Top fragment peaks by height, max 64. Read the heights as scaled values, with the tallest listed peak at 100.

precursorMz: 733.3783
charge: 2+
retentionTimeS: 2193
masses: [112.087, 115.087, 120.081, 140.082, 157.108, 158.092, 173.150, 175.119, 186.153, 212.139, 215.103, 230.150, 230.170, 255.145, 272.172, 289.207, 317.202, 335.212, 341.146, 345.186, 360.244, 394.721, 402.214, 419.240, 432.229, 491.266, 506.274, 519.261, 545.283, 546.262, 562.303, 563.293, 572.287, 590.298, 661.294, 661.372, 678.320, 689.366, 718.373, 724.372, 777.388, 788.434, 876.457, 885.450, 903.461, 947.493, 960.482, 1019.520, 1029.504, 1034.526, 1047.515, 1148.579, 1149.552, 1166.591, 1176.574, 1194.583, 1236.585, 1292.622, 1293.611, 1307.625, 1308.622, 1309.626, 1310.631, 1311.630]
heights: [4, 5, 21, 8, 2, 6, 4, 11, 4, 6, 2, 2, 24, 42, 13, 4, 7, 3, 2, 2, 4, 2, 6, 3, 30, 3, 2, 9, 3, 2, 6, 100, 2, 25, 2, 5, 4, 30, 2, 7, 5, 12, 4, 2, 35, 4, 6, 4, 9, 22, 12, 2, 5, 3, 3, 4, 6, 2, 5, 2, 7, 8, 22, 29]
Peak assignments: 175.119 -> y1 +R | 272.172 -> y2 +P | 419.240 -> y3 +F | 506.274 -> y4 +S | 563.293 -> y5 +G | 678.320 -> y6 +D | 777.388 -> y7 +V | 876.457 -> y8 +V | 947.493 -> y9 +A | 1034.526 -> y10 +S | 1149.552 -> y11 +D | 317.202 -> b1 +(+229.16)-S | 432.229 -> b2 +D | 519.261 -> b3 +S | 590.298 -> b4 +A | 689.366 -> b5 +V | 788.434 -> b6 +V | 903.461 -> b7 +D | 960.482 -> b8 +G | 1047.515 -> b9 +S | 1194.583 -> b10 +F | 157.108 -> y1-18 | 158.092 -> y1-17 | 255.145 -> y2-17 | 402.214 -> y3-17 | 545.283 -> y5-18 | 546.262 -> y5-17 | 661.294 -> y6-17 | 572.287 -> b4-18 | 885.450 -> b7-18 | 1029.504 -> b9-18 | 1176.574 -> b10-18 | 289.207 -> a1 | 491.266 -> a3 | 562.303 -> a4 | 661.372 -> a5 | 1019.520 -> a9 | 1166.591 -> a10 | 724.372 -> precursor-18^2+ | 215.103 -> internal-VD | 112.087 -> immonium R-17 | 120.081 -> immonium F | 230.170 -> tag ion
Hits:
- (+229.16)-SDSAVVDGSFPR [high, 99%]
Theoretical neutral mass: 1464.7412 Da
Precursor error: +0.6 ppm
Share of listed intensity explained: 80%
Bond coverage: 11 of 11
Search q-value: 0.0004
Residues the ladder does not order: none

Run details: Organism of origin: Rattus norvegicus. Proteolytic enzyme: trypsin. Instrument and fragmentation method: Q Exactive, HCD.